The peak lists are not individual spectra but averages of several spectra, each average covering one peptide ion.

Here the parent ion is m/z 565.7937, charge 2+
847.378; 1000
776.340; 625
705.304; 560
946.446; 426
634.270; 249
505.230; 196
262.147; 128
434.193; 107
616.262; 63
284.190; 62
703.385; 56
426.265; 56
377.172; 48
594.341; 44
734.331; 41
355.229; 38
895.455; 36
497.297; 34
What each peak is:
* 262.147 = y2
* 284.190 = b3
* 355.229 = b4
* 377.172 = y3
* 426.265 = b5
* 434.193 = y4
* 497.297 = b6
* 505.230 = y5
* 616.262 = y6-H2O
* 634.270 = y6
* 705.304 = y7
* 776.340 = y8
* 847.378 = y9
* 946.446 = y10
Proposed sequence: AIVAAAEAGDSR (99%)
Modifications: none
Monoisotopic mass: 1129.5728 Da
Order not shown by the fragments: A1-I2, S11-R12

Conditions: The material is from Zea mays. The experiment used CID for fragmentation.